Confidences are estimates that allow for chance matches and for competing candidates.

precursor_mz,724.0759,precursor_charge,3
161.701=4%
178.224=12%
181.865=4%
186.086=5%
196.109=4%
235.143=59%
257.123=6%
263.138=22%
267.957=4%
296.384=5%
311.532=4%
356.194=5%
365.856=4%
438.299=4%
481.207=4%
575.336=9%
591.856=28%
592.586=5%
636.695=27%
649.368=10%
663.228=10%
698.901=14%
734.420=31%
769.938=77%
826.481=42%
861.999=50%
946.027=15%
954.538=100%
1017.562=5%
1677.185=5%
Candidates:
1) YVGQAIAAVDKAGAAALAPTRR | 0.90
Modifications: none
Elemental formula: C95H160N30O28
Monoisotopic mass: 2169.2018 Da
Matched intensity: 86%
Precursor neutral mass: 2169.206 Da
Fragment annotation: GQ internal = 186.086 | a(2) = 235.143 | GQA internal = 257.123 | b(2) = 263.138 | VGQA internal = 356.194 | y(12) 2+ = 591.856 | y(20) 3+ = 636.695 | y(13) 2+ = 649.368 | y(14) 2+ = 698.901 | y(15) 2+ = 734.420 | y(16) 2+ = 769.938 | y(17) 2+ = 826.481 | y(18) 2+ = 861.999 | y(20)-NH3 2+ = 946.027 | y(20) 2+ = 954.538

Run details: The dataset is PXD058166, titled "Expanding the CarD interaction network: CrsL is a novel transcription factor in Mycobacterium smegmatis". The origin of the sample is Mycolicibacterium smegmatis. The sample: material: cells; genotype: wild type (untagged); time: stationary phase (24 h); medium: Middlebrook 7H9 with 0.2% glycerol and 0.05% Tween 80; extract: anti-FLAG immunoprecipitation eluate. Protein digestion was performed with trypsin. The instrument in this experiment was Orbitrap Fusion Lumos; ions were fragmented by HCD.